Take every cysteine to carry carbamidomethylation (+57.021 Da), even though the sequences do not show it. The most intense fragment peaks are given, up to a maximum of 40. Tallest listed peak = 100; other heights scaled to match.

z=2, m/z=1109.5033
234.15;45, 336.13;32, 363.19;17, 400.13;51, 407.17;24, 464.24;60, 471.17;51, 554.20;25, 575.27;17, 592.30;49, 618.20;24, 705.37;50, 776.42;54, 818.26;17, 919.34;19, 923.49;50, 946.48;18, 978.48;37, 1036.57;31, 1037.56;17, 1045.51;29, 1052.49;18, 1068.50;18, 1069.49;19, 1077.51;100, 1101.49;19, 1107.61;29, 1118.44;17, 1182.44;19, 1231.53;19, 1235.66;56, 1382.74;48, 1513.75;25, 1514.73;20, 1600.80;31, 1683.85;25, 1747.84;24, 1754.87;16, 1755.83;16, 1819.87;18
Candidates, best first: {"DM[Oxidation]HAM[Oxidation]SMFGAALFALQTESK": "firm"}
PTMs: oxidation on M2 and oxidation on M5 | Calculated mass: 2216.9904 Da | Precursor mass error: +0.7 ppm | Share of listed intensity explained: 83% | Species: Ectocarpus siliculosus | Order not shown by the fragments: D1-M2, S6-M7, G9-A10, S19-K20
Peak labels: 1077.51 = precursor-CH4SO++, 464.24 = y4, 1235.66 = y12, 776.42 = y7, 400.13 = b3, 471.17 = b4, 705.37 = y6, 923.49 = y8, 592.30 = y5, 1382.74 = y13, 234.15 = y2, 978.48 = y18++, 336.13 = b3-CH4SO, 1036.57 = y9, 1600.80 = y15, 1107.61 = y10, 1683.85 = y16-CH4SO, 554.20 = b5-CH4SO, 1747.84 = y16, 618.20 = b5, 407.17 = b4-CH4SO, 1231.53 = b12-CH4SO, 1182.44 = b11, 946.48 = y18-CH4SO++, 363.19 = y3, 575.27 = y5-NH3, 818.26 = b7-H2O, 1118.44 = b11-CH4SO, 1754.87 = y17-CH4SO

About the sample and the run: The sample derives from Ectocarpus siliculosus. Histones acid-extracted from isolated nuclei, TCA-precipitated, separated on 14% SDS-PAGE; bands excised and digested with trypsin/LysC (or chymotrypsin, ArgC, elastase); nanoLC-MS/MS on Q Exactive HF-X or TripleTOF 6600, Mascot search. Conditions of this sample: strain: Ec32; material: histones from isolated nuclei; extract: acid-extracted histones, SDS-PAGE gel band, protease digest. Enzyme used for proteolysis: trypsin. Setup: Q Exactive HF-X, HCD.